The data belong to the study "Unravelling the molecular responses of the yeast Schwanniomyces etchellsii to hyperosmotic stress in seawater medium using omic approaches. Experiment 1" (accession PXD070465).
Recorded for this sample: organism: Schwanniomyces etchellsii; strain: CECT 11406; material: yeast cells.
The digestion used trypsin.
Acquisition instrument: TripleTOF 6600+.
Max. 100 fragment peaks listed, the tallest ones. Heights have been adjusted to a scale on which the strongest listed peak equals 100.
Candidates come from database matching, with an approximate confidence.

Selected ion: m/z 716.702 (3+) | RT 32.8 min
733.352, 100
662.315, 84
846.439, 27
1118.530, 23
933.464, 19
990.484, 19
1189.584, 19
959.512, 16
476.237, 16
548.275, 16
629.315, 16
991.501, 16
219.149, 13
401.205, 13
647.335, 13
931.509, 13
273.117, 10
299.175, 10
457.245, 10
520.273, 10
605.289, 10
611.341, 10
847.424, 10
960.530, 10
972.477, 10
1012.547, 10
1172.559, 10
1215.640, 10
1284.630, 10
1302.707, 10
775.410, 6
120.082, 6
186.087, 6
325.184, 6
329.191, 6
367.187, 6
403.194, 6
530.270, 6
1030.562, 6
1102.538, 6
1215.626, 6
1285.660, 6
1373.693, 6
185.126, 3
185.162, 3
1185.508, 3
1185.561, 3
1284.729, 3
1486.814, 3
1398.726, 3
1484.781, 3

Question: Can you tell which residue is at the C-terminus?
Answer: Arginine, written R.

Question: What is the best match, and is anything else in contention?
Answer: VFDSVVQALAQGSIAGETAER
Estimated probability: 99%

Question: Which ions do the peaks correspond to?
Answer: 120.08: imm(F) | 186.09: int(QG) | 219.15: a2 | 401.21: int(DSVV) | 476.24: y4 | 530.27: b5-H2O | 548.28: b5 | 605.29: y5 | 647.34: b6 | 662.32: y6 | 733.35: y7 | 775.41: b7 | 846.44: b8 | 933.46: y9 | 959.51: b9 | 972.48: y10-H2O | 990.48: y10 | 1012.55: b10-H2O | 1030.56: b10 | 1118.53: y11 | 1172.56: y12-NH3 | 1189.58: y12 | 1215.64: b12 | 1284.63: y13-H2O | 1285.66: b13-NH3 | 1373.69: y14 | 1398.73: b14-NH3 | 1486.81: b15

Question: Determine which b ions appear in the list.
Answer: b5, b6, b7, b8, b9, b10, b12 and b15.

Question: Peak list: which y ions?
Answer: y4, y5, y6, y7, y9, y10, y11, y12 and y14.